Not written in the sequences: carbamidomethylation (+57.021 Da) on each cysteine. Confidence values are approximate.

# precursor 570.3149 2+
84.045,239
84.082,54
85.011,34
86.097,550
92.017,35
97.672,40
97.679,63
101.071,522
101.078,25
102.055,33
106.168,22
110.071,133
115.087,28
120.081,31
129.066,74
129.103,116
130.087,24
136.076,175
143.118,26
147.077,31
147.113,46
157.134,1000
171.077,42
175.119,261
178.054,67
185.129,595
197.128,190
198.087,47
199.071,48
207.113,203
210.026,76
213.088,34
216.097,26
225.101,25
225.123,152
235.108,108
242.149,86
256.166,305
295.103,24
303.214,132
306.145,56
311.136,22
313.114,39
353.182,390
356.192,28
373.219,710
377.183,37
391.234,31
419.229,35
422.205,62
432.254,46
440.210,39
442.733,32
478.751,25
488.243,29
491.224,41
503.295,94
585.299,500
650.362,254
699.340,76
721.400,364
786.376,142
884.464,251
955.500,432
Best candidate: AIAYAFAEKR
Probability correct: 0.99
Theoretical neutral mass: 1138.6135 Da
Matched intensity: 56%
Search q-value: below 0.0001
Residues the ladder does not order: A1-I2
Fragment ions:
84.045,239 (imm E-H2O)
84.082,54 (imm K-NH3)
85.011,34 (unknown)
86.097,550 (imm L/I)
92.017,35 (unknown)
97.672,40 (unknown)
97.679,63 (unknown)
101.071,522 (unknown)
101.078,25 (unknown)
102.055,33 (imm E)
106.168,22 (unknown)
110.071,133 (unknown)
115.087,28 (unknown)
120.081,31 (imm F)
129.066,74 (unknown)
129.103,116 (unknown)
130.087,24 (unknown)
136.076,175 (imm Y)
143.118,26 (unknown)
147.077,31 (unknown)
147.113,46 (unknown)
157.134,1000 (a2)
171.077,42 (unknown)
175.119,261 (y1)
178.054,67 (unknown)
185.129,595 (b2)
197.128,190 (unknown)
198.087,47 (unknown)
199.071,48 (unknown)
207.113,203 (internal-AY-CO)
210.026,76 (unknown)
213.088,34 (unknown)
216.097,26 (unknown)
225.101,25 (unknown)
225.123,152 (unknown)
235.108,108 (internal-AY)
242.149,86 (unknown)
256.166,305 (b3)
295.103,24 (unknown)
303.214,132 (y2)
306.145,56 (internal-AYA)
311.136,22 (unknown)
313.114,39 (unknown)
353.182,390 (unknown)
356.192,28 (unknown)
373.219,710 (unknown)
377.183,37 (unknown)
391.234,31 (a4)
419.229,35 (b4)
422.205,62 (unknown)
432.254,46 (y3)
440.210,39 (unknown)
442.733,32 (y7++)
478.751,25 (unknown)
488.243,29 (unknown)
491.224,41 (unknown)
503.295,94 (y4)
585.299,500 (unknown)
650.362,254 (y5)
699.340,76 (unknown)
721.400,364 (y6)
786.376,142 (unknown)
884.464,251 (y7)
955.500,432 (y8)

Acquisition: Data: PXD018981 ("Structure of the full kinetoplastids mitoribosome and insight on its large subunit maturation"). The study's record names Leishmania tarentolae and Trypanosoma cruzi cruzi. The enzyme used for digestion was trypsin. Acquired on Q Exactive with HCD.